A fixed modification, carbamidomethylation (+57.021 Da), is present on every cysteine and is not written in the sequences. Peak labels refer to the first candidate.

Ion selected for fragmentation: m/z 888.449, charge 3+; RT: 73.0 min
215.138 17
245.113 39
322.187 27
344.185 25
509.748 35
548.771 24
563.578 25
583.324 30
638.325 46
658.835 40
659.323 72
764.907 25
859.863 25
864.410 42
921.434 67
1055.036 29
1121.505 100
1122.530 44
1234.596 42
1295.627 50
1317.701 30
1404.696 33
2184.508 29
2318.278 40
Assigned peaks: y9 = 1121.505, y10 = 1234.596, y12 = 1404.696, b7 = 638.325, b9 = 864.410, b10 = 921.434
Leading candidate: IPAPSGDPEGPLQGLIFDSIYDAYK
ID confidence: high, 90%
Other candidates: nothing close
Modifications: none
Calculated mass: 2662.3166 Da
Explained intensity: 35%
Bonds covered: 6 of 24
From protein: Elongation factor 4 (lepA, B0MCH4)
Position in protein: 184-208
Neutral mass: 2662.325 Da

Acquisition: The study's record names Anaerostipes caccae and Pseudoramibacter alactolyticus. Experimental condition: material: cells; time: mid-exponential phase. Digestion enzyme: trypsin. Instrument = Q Exactive; fragmentation = HCD.